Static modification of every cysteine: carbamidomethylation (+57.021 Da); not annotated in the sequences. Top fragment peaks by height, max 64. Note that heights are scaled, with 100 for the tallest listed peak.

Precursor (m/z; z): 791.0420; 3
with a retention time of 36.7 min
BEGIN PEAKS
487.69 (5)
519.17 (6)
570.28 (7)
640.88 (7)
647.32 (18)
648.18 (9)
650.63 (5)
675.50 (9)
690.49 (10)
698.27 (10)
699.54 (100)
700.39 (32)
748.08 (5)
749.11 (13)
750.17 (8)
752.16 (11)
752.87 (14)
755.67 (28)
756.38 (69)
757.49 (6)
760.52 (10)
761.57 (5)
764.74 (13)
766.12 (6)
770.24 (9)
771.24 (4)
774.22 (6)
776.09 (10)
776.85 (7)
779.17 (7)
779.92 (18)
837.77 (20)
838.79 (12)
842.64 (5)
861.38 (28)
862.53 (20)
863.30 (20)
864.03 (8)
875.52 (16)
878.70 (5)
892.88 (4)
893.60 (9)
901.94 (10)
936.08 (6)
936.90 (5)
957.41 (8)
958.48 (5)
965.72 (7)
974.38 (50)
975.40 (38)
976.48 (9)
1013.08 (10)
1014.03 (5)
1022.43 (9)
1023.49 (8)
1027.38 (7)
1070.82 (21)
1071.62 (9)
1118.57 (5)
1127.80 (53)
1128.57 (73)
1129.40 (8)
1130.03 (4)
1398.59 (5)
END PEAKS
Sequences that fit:
- INDVQQYLPDYFDIKDGDNV - 99%
Chemical formula: C106H155N25O37 | Mass error: +1.1 ppm | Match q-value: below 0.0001 | Precursor neutral mass: 2370.104 Da
Fragment ions:
BEGIN PEAKS
487.69 (5) "n/a"
519.17 (6) "y5+"
570.28 (7) "b5+"
640.88 (7) "n/a"
647.32 (18) "y6+"
648.18 (9) "y6+ isotope"
650.63 (5) "n/a"
675.50 (9) "b11++"
690.49 (10) "y12-H2O++"
698.27 (10) "b6+"
699.54 (100) "y12++"
700.39 (32) "n/a"
748.08 (5) "n/a"
749.11 (13) "b12++"
750.17 (8) "n/a"
752.16 (11) "n/a"
752.87 (14) "n/a"
755.67 (28) "y13++"
756.38 (69) "n/a"
757.49 (6) "n/a"
760.52 (10) "y7+"
761.57 (5) "y7+ isotope"
764.74 (13) "n/a"
766.12 (6) "n/a"
770.24 (9) "n/a"
771.24 (4) "n/a"
774.22 (6) "n/a"
776.09 (10) "n/a"
776.85 (7) "n/a"
779.17 (7) "n/a"
779.92 (18) "n/a"
837.77 (20) "y14++"
838.79 (12) "n/a"
842.64 (5) "n/a"
861.38 (28) "b7+"
862.53 (20) "n/a"
863.30 (20) "n/a"
864.03 (8) "n/a"
875.52 (16) "y8+"
878.70 (5) "n/a"
892.88 (4) "n/a"
893.60 (9) "n/a"
901.94 (10) "n/a"
936.08 (6) "n/a"
936.90 (5) "n/a"
957.41 (8) "n/a"
958.48 (5) "n/a"
965.72 (7) "y16++"
974.38 (50) "b8+"
975.40 (38) "b8+ isotope"
976.48 (9) "n/a"
1013.08 (10) "b17++"
1014.03 (5) "n/a"
1022.43 (9) "y9+"
1023.49 (8) "n/a"
1027.38 (7) "n/a"
1070.82 (21) "b18++"
1071.62 (9) "n/a"
1118.57 (5) "b19-H2O++"
1127.80 (53) "b19++"
1128.57 (73) "n/a"
1129.40 (8) "n/a"
1130.03 (4) "n/a"
1398.59 (5) "n/a"
END PEAKS

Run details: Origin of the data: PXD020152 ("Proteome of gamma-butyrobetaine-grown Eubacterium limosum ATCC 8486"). The sample under study is from Eubacterium limosum. Digestion was done with trypsin. Spectra from Orbitrap Fusion. Fragments were measured at unit resolution, so match them within 0.5 m/z.